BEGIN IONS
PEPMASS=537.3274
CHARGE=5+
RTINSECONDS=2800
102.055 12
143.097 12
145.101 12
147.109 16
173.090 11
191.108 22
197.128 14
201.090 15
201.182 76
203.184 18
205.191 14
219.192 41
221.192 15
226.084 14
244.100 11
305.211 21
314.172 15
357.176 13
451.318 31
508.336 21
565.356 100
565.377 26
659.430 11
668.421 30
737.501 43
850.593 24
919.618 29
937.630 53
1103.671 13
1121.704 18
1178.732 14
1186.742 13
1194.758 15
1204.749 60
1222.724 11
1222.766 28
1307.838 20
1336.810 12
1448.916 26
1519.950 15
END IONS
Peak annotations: 451.318 = y_1 +K[+304.2054], 508.336 = y_2 +G, 565.356 = y_3 +G, 737.501 = b_1 +[+304.2054]-K[+304.2054], 850.593 = b_2 +L, 937.630 = b_3 +S, 1121.704 = b_5 +PS, 1222.766 = b_6 +T, 668.421 = b_7++ +L, 1448.916 = b_8 +L, 1519.950 = b_9 +A, 919.618 = b_3-H2O, 1204.749 = b_6-H2O, 1194.758 = a_6, 357.176 = int(ELN), 102.055 = Imm-E, 305.211 = intact tag
Best candidate: [+304.2054]-K[+304.2054]LSPSTLLAELNEIGGK[+304.2054] (99%)
Chemical formula: C99[13C]21H208N29[15N]3O35 | Bond coverage: 11 of 16 | Neutral mass: 2681.601 Da | Order taken from the database: P4-S5, E10-I14

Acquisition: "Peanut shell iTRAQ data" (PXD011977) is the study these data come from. Organism: Arachis hypogaea. The sample: run type: fraction series; material: shell; extract: high-pH reversed-phase peptide fraction; itraq channels: mixed treatment conditions. Enzyme used for proteolysis: trypsin. Acquisition instrument: TripleTOF 5600.